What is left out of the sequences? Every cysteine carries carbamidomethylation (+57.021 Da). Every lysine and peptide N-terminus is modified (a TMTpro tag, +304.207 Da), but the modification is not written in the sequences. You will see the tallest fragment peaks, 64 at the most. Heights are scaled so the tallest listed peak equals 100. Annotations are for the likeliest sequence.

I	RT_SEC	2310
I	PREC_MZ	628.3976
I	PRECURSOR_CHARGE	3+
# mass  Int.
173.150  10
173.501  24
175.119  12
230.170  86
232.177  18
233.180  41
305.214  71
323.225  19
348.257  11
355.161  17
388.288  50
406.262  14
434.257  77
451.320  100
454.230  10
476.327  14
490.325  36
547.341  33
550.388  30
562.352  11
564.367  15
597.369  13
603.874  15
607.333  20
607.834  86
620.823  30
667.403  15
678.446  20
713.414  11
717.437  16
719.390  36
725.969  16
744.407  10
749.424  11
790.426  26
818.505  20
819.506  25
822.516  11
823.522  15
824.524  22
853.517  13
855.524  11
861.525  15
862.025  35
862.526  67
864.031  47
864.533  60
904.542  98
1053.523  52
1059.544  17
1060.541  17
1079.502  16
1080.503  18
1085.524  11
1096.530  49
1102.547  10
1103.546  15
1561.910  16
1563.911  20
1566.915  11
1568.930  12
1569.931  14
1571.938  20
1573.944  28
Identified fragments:
mz,ion
305.214,intact tag
355.161,int(PEQ)
406.262,a1
434.257,b1
451.320,y1
454.230,int(PEQV)
490.325,b3^2
547.341,b2
550.388,y2
667.403,b6^2
678.446,y3
904.542,y5
ID: ELKPEQVK (near certain)
PTMs: only the fixed ones
Chemical formula: C67[13C]21H150N14[15N]6O23
Error: +0.0 ppm
Share of listed intensity explained: 29%
From protein: Spastin (Spast, B2RYN7)
Position in protein: 528-535
Protein's organism: Rattus norvegicus

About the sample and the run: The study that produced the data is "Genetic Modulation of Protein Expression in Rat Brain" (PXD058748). Source organism: Rattus norvegicus. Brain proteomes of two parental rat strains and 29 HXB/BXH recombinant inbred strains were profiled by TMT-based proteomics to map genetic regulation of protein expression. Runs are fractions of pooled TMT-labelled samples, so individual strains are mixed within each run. Conditions of this sample: material: whole brain. Protease for the digest: trypsin. MS instrument: Orbitrap Fusion | fragmentation: HCD.